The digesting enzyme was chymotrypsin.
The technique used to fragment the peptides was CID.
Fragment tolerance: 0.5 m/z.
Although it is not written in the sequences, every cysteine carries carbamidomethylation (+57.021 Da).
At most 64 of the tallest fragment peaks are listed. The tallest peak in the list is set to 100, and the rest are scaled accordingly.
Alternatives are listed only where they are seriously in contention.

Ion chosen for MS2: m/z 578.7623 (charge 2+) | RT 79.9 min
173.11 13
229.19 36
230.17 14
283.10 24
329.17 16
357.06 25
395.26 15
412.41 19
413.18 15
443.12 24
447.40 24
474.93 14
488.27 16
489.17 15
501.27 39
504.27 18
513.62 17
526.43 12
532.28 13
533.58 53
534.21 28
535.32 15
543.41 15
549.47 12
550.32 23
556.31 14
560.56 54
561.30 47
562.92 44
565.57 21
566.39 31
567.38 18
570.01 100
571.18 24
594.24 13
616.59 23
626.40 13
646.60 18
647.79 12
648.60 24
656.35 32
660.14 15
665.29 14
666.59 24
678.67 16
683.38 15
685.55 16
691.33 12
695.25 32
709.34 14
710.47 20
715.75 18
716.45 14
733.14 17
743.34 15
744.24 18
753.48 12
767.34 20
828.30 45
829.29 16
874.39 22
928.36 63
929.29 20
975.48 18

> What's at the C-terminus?
Tyrosine, symbol Y.

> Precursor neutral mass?
1155.510 Da, the result of (m/z minus 1.00728) times 2.

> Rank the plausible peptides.
SLQPDDFATY
Confidence: 99%
Next best: nothing close

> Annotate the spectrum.
283.10 = y2; 501.27 = y4; 828.30 = y7; 329.17 = b3; 656.35 = b6; 874.39 = b8; 975.48 = b9; 173.11 = a2; 570.01 = parent-18^2; 829.29 = y7 M+1

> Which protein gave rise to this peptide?
Immunoglobulin kappa light chain (P0DOX7), residues 77 to 86; number of other genes with the same peptide: 1.

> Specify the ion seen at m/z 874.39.
m/z 874.39 is labelled b8, which refers to the first 8 residues (SLQPDDFA), charge 1+.

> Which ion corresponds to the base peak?
It is parent-18^2 at m/z 570.01: the whole peptide after loss of water.